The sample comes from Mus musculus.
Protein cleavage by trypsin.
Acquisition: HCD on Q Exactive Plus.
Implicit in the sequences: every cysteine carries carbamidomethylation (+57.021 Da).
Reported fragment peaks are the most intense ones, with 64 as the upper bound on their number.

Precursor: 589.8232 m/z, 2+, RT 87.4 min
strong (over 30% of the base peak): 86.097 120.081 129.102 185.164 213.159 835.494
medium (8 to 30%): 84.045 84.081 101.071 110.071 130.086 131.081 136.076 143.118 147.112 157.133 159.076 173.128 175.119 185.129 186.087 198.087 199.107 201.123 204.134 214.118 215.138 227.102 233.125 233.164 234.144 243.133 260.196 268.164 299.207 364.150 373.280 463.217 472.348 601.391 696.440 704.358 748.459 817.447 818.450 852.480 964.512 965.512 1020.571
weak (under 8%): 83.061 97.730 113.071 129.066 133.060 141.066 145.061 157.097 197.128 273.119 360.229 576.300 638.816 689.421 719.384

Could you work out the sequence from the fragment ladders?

The precursor sits at m/z 589.8232 with charge 2+, so the neutral mass is 1177.632 Da.

y ladder as read from the C-terminus, with water plus a proton (19.018) as the base:
y1 147.112: +128.094 = K
y2 260.196: +113.084 = L/I
y3 373.280: +113.084 = L/I
y4 472.348: +99.068 = V
y5 601.391: +129.043 = E
y6 748.459: +147.068 = F
y7 835.494: +87.035 = S
y9 1020.571: +185.077 = perhaps A + N, or G + Q (order unknown)
From: last y ion; to: whole peptide (MH+); difference: 158.07 = perhaps A + S, or G + T (order unknown)

Partial sequence: (158.07 Da)(185.077 Da)SFEVLLK. Mass does not tell L from I, so L stands for either.

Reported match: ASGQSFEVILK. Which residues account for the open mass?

AS accounts for the 158.07 gap (calc. 158.069).
GQ accounts for the 185.077 gap (calc. 185.080).
Calculated mass 1177.634 Da; observed 1177.632 Da.

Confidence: 99%
Peaks accounted for: {"y1": 147.112, "y2": 260.196, "y3": 373.280, "y4": 472.348, "y5": 601.391, "y6": 748.459, "y7": 835.494, "y9": 1020.571, "b2": 159.076, "y1-18": 129.102, "y1-17": 130.086, "b2-18": 141.066, "b3-18": 198.087, "a2": 131.081, "SGQ internal": 273.119, "SFE internal": 364.150, "SFEV internal": 463.217, "imm(E-18)": 84.045, "imm(K-17)": 84.081, "imm(L/I)": 86.097, "imm(Q)": 101.071, "imm(F)": 120.081}